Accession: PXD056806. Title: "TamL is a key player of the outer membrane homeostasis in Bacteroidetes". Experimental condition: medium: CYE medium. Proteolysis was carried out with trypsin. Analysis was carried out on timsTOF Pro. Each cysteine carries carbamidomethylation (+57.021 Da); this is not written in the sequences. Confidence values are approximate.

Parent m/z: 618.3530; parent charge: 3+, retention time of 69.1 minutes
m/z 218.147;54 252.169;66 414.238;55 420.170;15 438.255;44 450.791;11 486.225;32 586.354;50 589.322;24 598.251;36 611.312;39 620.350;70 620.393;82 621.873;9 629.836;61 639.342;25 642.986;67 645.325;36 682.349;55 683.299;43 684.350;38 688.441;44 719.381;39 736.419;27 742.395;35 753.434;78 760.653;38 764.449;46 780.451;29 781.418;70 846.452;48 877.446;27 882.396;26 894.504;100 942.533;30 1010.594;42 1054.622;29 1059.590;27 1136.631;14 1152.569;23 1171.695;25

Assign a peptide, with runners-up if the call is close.
RDIPEAVLIEKLEEAK - confident, 99%

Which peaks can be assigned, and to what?
- y2, 218.147
- y10^2, 586.354
- y5, 589.322
- b5, 611.312
- y11^2, 621.873
- b6, 682.349
- b7, 781.418
- y7, 846.452
- b8, 894.504
- y9-H2O, 1054.622
- b10, 1136.631
- y10, 1171.695

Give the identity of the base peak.
You are looking at b8 at m/z 894.504, which corresponds to the first 8 residues (RDIPEAVL), charge 1+.